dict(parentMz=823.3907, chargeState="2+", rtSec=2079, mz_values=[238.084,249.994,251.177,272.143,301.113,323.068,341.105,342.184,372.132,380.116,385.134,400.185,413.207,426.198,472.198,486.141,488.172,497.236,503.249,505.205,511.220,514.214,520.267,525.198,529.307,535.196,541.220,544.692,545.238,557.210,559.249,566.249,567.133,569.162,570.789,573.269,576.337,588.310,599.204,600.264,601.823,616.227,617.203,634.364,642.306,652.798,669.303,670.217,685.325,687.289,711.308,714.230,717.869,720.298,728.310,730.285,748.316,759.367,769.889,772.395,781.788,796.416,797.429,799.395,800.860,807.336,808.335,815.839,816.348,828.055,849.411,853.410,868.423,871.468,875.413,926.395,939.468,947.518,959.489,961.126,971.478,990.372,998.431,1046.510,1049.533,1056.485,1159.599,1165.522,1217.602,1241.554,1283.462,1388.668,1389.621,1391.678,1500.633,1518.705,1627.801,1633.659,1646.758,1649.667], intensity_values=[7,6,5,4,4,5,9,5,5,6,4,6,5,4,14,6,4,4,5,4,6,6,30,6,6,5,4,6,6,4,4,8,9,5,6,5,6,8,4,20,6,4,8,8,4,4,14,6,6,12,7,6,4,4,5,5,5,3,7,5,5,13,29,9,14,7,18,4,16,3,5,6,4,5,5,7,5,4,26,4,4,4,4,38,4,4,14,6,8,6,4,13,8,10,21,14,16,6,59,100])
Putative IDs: {"GAEN[Deamidated]GGLSYYLNGTTK": "75%"}
Observed mass: 1644.767 Da
Annotated peaks:
520.267	y5
796.416	y7
959.489	y8
1046.510	y9
1159.599	y10
1388.668	y13
759.367	y14++
600.264	b7
687.289	b8
503.249	y5-NH3

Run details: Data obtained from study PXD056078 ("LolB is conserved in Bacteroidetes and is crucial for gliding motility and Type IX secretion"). Organism: Flavobacterium johnsoniae. Protease used: trypsin. These spectra were measured on timsTOF Pro.